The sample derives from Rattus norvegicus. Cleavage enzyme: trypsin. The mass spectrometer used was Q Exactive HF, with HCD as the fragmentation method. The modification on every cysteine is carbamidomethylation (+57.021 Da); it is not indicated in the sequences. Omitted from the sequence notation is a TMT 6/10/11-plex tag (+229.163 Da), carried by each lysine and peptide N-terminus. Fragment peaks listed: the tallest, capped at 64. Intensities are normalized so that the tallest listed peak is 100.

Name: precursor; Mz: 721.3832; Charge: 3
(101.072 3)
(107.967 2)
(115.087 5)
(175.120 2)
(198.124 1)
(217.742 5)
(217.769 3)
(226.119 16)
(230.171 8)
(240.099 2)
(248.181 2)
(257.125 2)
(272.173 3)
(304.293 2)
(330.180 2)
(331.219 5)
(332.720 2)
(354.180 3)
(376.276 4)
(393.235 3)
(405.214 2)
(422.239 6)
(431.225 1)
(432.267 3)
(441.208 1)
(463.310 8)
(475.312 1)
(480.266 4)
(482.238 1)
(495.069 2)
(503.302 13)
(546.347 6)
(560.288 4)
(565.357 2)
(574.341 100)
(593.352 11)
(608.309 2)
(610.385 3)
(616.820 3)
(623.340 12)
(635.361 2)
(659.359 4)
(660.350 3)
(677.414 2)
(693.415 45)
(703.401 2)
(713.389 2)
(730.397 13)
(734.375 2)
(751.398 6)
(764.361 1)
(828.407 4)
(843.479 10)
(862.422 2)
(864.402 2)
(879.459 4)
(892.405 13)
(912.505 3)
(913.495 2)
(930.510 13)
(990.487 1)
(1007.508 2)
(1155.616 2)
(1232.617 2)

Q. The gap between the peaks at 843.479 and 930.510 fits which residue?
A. The step is 87.031; serine (S) has residue mass 87.032 and matches it.

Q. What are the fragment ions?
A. 376.276 y1 +K; 463.310 y2 +S; 623.340 y3 +C; 751.398 y4 +Q; 879.459 y5 +Q; 1007.508 y6 +Q; 1232.617 y8 +PQ; 616.820 y8^2; 560.288 b3 +SQD; 659.359 b4 +V; 730.397 b5 +A; 843.479 b6 +I; 930.510 b7 +S; 1155.616 b9 +PQ; 734.375 y4-17; 862.422 y5-17; 431.225 y5-18^2; 990.487 y6-17; 608.309 y8-17^2; 912.505 b7-18; 913.495 b7-17; 354.180 internal PQQ; 441.208 internal SPQQ; 482.238 internal PQQQ; 101.072 Q immonium; 230.171 intact tag

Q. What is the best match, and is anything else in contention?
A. SQDVAISPQQQQCSK [very high]

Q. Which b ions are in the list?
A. b3, b4, b5, b6, b7 and b9.

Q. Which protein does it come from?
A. Enhancer of mRNA-decapping protein 3 (Edc3, F1M7Z1), residues 125 to 139 (other genes whose proteins hold it: 1).